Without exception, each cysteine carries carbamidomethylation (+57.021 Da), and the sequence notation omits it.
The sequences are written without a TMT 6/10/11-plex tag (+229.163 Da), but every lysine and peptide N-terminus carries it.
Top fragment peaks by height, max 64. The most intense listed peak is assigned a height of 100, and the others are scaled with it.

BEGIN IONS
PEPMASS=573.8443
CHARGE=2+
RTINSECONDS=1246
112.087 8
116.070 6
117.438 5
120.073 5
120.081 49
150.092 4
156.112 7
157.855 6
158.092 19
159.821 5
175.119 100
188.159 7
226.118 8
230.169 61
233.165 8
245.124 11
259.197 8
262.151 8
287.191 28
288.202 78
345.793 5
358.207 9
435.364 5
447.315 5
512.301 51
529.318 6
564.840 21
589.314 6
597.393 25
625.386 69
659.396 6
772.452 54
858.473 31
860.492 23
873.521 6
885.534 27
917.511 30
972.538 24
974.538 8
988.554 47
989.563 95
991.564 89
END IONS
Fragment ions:
- 112.087: imm(R-NH3)
- 120.081: imm(F)
- 158.092: y1-NH3
- 175.119: y1
- 226.118: int PQ
- 230.169: cleaved tag
- 245.124: y2-NH3
- 259.197: a1
- 262.151: y2
- 287.191: b1
- 358.207: y3-NH3
- 512.301: b3
- 564.840: p-H2O(2+)
- 597.393: a4
- 625.386: b4
- 772.452: b5
- 860.492: y7
- 885.534: b6
Possible sequences:
1. GPQIFLSR	99%
Modifications: only the fixed ones
Chemical formula: C50[13C]4H88N13[15N]O13
Precursor error: -1.7 ppm
Backbone bonds with an ion: 6 of 7
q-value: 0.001
Protein's organism: Qipengyuania flava
Observed mass: 1145.674 Da
Order taken from the database: P2-Q3

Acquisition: This sample is of Qipengyuania flava origin. The study asks how the cold-seep bacterium Erythrobacter flavus 21-3, which lacks the Sox complex, oxidises thiosulfate and makes zero-valent sulfur. TMT proteomics compared cells grown in 2216E medium with or without 40 mM thiosulfate, harvested at 18 h and 36 h, in three biological replicates. Candidate genes were then tested with knockout mutants. The sample: strain: 21-3; genome: CP032228; material: cells; genotype: wild type; medium: 2216E marine broth in artificial seawater. Protease for the digest: trypsin. MS instrument: Q Exactive Plus | fragmentation: HCD.